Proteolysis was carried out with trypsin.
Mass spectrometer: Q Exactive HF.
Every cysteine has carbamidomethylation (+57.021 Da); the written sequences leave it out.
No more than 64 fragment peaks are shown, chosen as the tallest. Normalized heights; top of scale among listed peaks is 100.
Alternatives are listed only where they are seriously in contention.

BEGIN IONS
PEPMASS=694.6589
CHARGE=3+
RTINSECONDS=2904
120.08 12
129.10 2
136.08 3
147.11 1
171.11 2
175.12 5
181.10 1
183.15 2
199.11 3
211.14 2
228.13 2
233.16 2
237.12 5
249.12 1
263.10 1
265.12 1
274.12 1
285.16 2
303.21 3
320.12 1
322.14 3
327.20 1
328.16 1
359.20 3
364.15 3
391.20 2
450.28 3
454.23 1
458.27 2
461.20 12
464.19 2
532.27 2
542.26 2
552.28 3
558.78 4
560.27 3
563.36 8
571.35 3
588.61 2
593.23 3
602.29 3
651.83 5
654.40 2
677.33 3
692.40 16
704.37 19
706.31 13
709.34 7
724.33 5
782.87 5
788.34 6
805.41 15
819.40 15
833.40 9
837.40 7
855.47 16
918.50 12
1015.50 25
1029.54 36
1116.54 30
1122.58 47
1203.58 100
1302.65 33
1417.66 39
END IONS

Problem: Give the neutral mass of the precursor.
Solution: First m/z − 1.00728, then × 3: 2080.955 Da.

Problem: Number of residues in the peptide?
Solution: 17 amino acid residues.

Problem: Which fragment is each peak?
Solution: 1203.58 y9, 1417.66 y11, 1302.65 y10, 1116.54 y8, 1015.50 y7, 692.40 y5, 855.47 y6, 461.20 internal PTFD, 120.08 imm. F, 833.40 y13²⁺, 563.36 y4, 709.34 y11²⁺, 651.83 y10²⁺, 175.12 y1, 782.87 y12²⁺, 558.78 y8²⁺, 364.15 internal TFD, 303.21 y2, 560.27 internal PTFDV, 199.11 internal PT, 136.08 imm. Y, 450.28 y3, 602.29 y9²⁺, 171.11 internal PT-CO, 263.10 internal FD, 320.12 b3, 249.12 internal TF, 181.10 internal PT-H2O

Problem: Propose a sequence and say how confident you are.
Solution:
1. DGFPTFDVSTCYELFKR (confidence 0.99)

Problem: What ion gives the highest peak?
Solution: At m/z 1203.58 the ion is y9, which denotes the last 9 residues (STCYELFKR), charge 1+.

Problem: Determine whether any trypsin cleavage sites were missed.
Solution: 1: after K16.

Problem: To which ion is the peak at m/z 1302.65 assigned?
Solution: The peak at m/z 1302.65 comes from y10, that is, the last 10 residues (VSTCYELFKR), charge 1+.